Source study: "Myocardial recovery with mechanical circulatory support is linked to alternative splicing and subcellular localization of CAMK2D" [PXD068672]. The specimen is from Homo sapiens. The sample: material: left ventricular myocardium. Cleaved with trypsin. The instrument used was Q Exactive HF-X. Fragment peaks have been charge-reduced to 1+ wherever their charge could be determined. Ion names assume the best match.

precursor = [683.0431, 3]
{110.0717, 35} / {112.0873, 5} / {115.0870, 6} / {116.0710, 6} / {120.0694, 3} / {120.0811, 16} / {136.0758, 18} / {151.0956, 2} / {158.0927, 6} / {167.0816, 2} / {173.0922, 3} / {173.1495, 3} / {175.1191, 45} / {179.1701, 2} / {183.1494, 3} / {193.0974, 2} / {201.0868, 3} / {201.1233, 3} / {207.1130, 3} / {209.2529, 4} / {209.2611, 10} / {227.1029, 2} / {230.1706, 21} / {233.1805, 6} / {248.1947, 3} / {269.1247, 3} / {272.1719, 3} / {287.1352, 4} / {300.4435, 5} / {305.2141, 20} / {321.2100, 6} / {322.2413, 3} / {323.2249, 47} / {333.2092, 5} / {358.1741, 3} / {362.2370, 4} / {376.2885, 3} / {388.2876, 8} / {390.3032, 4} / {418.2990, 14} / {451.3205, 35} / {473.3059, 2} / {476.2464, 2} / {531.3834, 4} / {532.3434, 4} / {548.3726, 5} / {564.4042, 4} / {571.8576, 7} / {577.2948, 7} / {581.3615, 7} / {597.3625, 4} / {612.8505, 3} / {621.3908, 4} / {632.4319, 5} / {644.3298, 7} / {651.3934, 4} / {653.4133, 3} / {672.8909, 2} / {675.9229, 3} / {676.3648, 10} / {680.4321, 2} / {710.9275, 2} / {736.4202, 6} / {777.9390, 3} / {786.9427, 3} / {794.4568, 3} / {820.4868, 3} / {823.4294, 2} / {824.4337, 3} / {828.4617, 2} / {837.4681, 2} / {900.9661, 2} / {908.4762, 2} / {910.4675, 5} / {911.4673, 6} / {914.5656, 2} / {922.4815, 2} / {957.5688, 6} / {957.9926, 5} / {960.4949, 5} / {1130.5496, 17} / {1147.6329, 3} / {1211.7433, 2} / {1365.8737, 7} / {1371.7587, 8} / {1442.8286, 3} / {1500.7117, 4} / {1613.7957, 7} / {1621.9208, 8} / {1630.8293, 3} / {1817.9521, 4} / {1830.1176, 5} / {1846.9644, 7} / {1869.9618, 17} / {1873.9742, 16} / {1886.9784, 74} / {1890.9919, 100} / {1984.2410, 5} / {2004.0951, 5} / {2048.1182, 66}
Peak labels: 175.1191 [y1], 476.2464 [y4], 577.2948 [y5], 676.3648 [y6], 823.4294 [y7], 910.4675 [y8], 1130.5496 [y10], 418.2990 [b1], 531.3834 [b2], 632.4319 [b3], 612.8505 [b8^2+], 1371.7587 [b9], 158.0927 [y1-NH3], 287.1352 [y2-NH3], 358.1741 [y3-NH3], 957.5688 [b6-NH3], 390.3032 [a1], 112.0873 [Imm-R-NH3], 120.0811 [Imm-F], 136.0758 [Imm-Y], 305.2141 [whole tag], 911.4673 [y8 13C]
Match: [TMTpro]-ILTERGYSFVTTAER [99%]
PTMs: a TMTpro tag on the N-terminus; Elemental formula: C85[13C]7H148N22[15N]2O28; Theoretical neutral mass: 2046.1070 Da; Error: +0.2 ppm; Matched intensity: 24%; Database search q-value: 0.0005; Measured neutral mass: 2046.107 Da; Order not fixed by the main ion series: E4-R5, G6-Y7, T12-E14